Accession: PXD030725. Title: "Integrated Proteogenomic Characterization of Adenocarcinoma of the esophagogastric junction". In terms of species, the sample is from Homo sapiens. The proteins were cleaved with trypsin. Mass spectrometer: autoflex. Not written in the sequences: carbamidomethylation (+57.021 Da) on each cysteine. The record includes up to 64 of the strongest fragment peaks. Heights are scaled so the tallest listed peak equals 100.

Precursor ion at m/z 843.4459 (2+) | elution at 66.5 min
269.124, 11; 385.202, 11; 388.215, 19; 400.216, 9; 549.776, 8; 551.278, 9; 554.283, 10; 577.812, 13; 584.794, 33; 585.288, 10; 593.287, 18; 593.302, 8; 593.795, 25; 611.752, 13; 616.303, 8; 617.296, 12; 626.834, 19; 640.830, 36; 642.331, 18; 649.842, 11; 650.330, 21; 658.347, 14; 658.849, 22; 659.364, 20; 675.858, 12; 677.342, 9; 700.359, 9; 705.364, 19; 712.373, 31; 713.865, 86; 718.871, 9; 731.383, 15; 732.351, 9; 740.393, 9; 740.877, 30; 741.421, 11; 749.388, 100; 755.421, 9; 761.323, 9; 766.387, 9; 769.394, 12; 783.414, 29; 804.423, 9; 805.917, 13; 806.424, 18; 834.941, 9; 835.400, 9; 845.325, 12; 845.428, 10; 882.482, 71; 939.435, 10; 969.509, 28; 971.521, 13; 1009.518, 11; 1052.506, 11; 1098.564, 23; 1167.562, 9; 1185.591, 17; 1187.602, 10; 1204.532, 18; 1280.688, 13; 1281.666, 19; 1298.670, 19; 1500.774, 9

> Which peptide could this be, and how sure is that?
LFNHLSAVSESIQALG (99%)

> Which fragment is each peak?
y4 at 388.215; internal SIQA at 400.216; b10++ at 549.776; b11-NH3++ at 584.794; b11++ at 593.302; b12-H2O++ at 640.830; b12++ at 649.842; y7-NH3 at 700.359; b13-NH3++ at 705.364; b6 at 712.373; b13++ at 713.865; b14-H2O++ at 740.393; b14-NH3++ at 740.877; b14++ at 749.388; a7 at 755.421; b7-NH3 at 766.387; b7 at 783.414; y8 at 804.423; b15++ at 805.917; b15++ isotope at 806.424; parent-NH3++ at 834.941; b8 at 882.482; b9 at 969.509; b10 at 1098.564; b11-H2O at 1167.562; b11 at 1185.591; b12-H2O at 1280.688; b12-NH3 at 1281.666; b12 at 1298.670

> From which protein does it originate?
Adenylyl cyclase-associated protein 1 (CAP1, Q01518), residues 127 to 142.